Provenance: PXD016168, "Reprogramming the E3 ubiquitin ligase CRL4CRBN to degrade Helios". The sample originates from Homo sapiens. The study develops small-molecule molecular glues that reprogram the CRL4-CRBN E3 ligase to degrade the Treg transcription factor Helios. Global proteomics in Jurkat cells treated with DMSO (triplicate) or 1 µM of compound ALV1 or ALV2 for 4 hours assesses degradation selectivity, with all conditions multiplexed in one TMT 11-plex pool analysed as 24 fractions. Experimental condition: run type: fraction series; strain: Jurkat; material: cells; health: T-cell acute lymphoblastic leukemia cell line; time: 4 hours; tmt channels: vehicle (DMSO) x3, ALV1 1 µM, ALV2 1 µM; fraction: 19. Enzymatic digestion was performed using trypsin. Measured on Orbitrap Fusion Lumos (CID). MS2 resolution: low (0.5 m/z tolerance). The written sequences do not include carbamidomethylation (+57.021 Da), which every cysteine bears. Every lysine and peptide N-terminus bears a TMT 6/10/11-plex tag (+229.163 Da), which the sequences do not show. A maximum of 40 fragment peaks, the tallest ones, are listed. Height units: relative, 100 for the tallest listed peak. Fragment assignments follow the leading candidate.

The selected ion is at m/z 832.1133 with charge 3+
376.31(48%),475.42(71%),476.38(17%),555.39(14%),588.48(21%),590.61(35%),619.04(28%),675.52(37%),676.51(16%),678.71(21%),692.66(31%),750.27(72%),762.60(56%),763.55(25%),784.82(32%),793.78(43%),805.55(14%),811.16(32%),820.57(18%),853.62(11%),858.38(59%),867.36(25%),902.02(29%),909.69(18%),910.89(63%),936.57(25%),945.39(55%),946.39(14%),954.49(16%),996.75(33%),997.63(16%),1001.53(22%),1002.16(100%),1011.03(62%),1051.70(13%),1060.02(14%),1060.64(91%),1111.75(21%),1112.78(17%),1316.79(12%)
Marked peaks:
y1+ 376.31
y2+ 475.42
y2+ M+1 476.38
b3+ 555.39
y3+ 588.48
b9++ 590.61
b10++ 619.04
y4+ 675.52
y4+ M+1 676.51
b11++ 692.66
b12++ 750.27
y5+ 762.60
y5+ M+1 763.55
b13++ 793.78
b5+ 805.55
b14++ 867.36
y6+ 909.69
b15++ 910.89
y7+ 996.75
y7+ M+1 997.63
b17-H2O++ 1001.53
b18++ 1060.02
y8+ 1111.75
y8+ M+1 1112.78
Best candidate: IPDHLTSGEGFDSFSSLVK (almost certain)
Modified residues: only the fixed ones
Chemical formula: C107[13C]8H178N24[15N]2O35
Theoretical neutral mass: 2493.3157 Da
Precursor mass error: +0.9 ppm
Bonds covered: 12 of 18
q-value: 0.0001
From protein: Ligand-dependent nuclear receptor-interacting factor 1 (LRIF1, Q5T3J3)
Organism: Homo sapiens
Precursor neutral mass: 2493.318 Da
Stretches of unproven order: I1-D3, H4-L5, T6-E9